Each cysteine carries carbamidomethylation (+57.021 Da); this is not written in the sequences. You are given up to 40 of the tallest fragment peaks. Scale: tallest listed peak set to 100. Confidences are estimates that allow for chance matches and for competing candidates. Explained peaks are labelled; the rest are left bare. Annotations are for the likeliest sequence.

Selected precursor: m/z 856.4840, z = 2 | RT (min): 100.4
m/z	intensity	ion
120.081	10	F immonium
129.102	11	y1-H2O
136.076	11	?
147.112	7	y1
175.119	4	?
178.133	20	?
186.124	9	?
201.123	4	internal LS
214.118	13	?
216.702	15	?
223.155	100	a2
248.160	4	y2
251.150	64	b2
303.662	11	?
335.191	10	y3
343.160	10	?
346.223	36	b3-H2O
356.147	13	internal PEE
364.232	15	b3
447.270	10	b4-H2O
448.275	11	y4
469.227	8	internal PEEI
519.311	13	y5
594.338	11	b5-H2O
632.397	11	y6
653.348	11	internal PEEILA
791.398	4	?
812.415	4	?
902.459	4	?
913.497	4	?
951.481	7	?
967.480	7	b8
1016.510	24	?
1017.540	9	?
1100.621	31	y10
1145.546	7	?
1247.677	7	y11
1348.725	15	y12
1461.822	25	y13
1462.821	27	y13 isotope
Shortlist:
1. HIITFPEEILALSTK, probability 99%
PTMs: none; Chemical formula: C80H130N18O23; Theoretical neutral mass: 1710.9556 Da; Precursor error: -1.3 ppm; Cleavages seen: 11 of 14; Organism: Streptococcus mutans; Residues the ladder does not order: H1-I2, P6-E8

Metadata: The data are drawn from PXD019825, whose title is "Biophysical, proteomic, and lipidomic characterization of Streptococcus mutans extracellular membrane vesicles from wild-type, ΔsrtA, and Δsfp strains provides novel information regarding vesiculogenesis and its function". Species: Streptococcus mutans serotype C. Conditions of this sample: material: cytoplasmic membrane; medium: Terleckyj defined medium; genotype: wild type. Cleavage enzyme: trypsin. Mass spectrometer used: Q Exactive HF.